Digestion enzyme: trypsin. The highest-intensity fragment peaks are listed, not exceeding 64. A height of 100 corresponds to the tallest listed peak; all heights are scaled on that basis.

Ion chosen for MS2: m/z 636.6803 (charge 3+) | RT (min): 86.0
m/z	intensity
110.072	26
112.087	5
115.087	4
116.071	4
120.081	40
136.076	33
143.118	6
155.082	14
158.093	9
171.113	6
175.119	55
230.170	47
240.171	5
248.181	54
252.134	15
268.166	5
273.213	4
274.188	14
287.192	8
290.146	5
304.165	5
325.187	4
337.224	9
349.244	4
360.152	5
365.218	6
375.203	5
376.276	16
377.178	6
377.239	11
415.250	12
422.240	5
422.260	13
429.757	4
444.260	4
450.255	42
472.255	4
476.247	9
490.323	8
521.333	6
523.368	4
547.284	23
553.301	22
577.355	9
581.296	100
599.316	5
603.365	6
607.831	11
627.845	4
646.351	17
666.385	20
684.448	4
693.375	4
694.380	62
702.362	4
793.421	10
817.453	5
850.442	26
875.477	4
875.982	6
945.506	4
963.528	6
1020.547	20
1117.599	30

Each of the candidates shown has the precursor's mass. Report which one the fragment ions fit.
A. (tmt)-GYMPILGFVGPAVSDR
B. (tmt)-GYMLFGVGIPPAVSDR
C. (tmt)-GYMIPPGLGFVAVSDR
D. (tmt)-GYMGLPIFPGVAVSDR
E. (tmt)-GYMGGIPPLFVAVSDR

C.

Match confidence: 99%
Peak identities: 175.119 y1+, 290.146 y2+, 377.178 y3+, 476.247 y4+, 547.284 y5+, 646.351 y6+, 793.421 y7+, 850.442 y8+, 963.528 y9+, 1020.547 y10+, 1117.599 y11+, 607.831 y12++, 287.192 b1+, 450.255 b2+, 581.296 b3+, 694.380 b4+, 945.506 b7+, 158.093 y1-NH3+, 360.152 y3-NH3+, 599.316 y12-NH3++, 422.260 a2+, 553.301 a3+, 666.385 a4+, 143.118 GL-CO internal, 155.082 PG internal, 171.113 GL internal, 252.134 PPG internal, 268.166 PGL internal, 304.165 GFV internal, 325.187 PGLG internal, 365.218 IPPG internal, 375.203 GLGF internal, 422.240 PPGLG internal, 472.255 PGLGF internal, 112.087 imm R-NH3, 120.081 imm F, 136.076 imm Y, 230.170 tag ion